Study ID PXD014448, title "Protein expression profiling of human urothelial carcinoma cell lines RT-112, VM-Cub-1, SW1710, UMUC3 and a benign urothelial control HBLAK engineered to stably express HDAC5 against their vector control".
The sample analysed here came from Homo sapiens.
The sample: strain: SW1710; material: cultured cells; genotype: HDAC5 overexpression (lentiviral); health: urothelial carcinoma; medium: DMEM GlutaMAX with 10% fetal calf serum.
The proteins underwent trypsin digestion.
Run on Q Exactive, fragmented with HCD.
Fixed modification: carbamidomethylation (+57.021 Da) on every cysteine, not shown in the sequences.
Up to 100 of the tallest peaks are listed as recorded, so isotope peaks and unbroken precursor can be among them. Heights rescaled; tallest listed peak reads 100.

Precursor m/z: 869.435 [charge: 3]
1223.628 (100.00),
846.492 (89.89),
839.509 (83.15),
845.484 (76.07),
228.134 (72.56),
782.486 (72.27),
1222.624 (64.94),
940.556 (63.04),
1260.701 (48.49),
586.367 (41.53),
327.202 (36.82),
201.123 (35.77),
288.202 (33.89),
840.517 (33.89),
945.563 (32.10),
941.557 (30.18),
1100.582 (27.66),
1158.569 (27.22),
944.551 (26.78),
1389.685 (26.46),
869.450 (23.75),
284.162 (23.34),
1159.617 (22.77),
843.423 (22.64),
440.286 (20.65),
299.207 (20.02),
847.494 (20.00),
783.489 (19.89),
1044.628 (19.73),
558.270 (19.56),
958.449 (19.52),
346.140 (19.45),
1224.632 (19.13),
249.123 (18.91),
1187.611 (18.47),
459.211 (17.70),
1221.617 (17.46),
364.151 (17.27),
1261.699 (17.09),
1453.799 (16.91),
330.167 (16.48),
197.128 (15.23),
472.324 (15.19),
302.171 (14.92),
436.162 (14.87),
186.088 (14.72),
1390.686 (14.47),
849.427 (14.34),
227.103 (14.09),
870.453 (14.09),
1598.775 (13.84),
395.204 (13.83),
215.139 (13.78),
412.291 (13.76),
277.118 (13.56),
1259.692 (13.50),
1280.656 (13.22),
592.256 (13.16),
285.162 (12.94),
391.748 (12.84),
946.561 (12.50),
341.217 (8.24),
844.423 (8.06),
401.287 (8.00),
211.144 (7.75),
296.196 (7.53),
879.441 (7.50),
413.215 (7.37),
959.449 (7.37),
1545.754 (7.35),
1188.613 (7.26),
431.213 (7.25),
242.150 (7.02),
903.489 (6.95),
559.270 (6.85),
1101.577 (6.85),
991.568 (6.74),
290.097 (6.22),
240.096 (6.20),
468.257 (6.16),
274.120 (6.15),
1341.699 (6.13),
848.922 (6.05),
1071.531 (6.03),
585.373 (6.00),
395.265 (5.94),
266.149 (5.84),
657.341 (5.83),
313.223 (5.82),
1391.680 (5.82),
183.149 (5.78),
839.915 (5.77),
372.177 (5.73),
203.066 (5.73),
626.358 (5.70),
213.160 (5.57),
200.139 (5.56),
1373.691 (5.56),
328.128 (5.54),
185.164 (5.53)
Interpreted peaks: 288.20 = y2+; 401.29 = y3+; 472.32 = y4+; 586.37 = y5+; 782.49 = y7+; 391.75 = y7++; 839.51 = y8+; 940.56 = y9+; 1100.58 = y10+; 1187.61 = y11+; 1389.69 = y13+; 1545.75 = y15+; 228.13 = b3+; 327.20 = b4+; 440.29 = b5+; 200.14 = a3+; 299.21 = a4+; 412.29 = a5+; 290.10 = internal SDS; 436.16 = internal CFQ; 559.27 = internal VLWC; 783.49 = y7+ isotope; 840.52 = y8+ isotope; 941.56 = y9+ isotope; 1101.58 = y10+ isotope; 1188.61 = y11+ isotope; 1390.69 = y13+ isotope; 1391.68 = y13+ 2nd isotope
ID: GGLVLWCFQGVSDSCTGPVNALIR, secure, 99%
Chemical formula: C114H180N32O34S2
Monoisotopic mass: 2605.2781 Da
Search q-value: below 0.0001
Stretches of unproven order: G1-L3, W6-Q9, G10-V11, S12-D13, P18-V19, I23-R24